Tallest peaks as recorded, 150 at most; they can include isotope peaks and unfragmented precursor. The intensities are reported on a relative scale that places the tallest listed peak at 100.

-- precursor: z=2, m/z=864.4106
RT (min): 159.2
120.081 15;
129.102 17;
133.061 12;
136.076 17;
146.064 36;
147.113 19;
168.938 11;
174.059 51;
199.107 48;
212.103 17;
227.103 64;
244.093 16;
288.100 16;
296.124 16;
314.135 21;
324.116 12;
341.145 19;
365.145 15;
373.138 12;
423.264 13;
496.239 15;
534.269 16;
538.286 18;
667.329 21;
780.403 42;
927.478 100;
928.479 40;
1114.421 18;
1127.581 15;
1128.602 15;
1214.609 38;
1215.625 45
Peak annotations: y1 +K = 147.113, y3 +YL = 423.264, y4 +D = 538.286, y5 +E = 667.329, y6 +I = 780.403, y7 +F = 927.478, y9 +SI = 1127.581, y10 +S = 1214.609, b1 +[Acetyl]-M = 174.059, b2 +N = 288.100, y1-H2O = 129.102, a1 = 146.064, int PE-CO = 199.107, int NP = 212.103, int PE = 227.103, int PES-H2O = 296.124, int PES = 314.135, int NPE = 341.145, Imm-F = 120.081, Imm-Y = 136.076, y7 isotope = 928.479
Leading candidate: [Acetyl]-MNPESSIFIEDYLK
Reliability: confident, 99%
Mods: acetylation on the N-terminus; Calculated mass: 1726.8124 Da; Mass error: -3.3 ppm; Intensity explained: 78%; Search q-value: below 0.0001; From protein: Apolipoprotein L2 (APOL2, Q9BQE5); Position in protein: 1-14; Taxon: Homo sapiens; Neutral mass: 1726.807 Da

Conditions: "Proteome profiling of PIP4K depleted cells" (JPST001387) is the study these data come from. The sample was sourced from Homo sapiens. Sample conditions: strain: U2OS; material: cells. Peptides were generated by digestion with trypsin. Spectra were acquired on Q Exactive.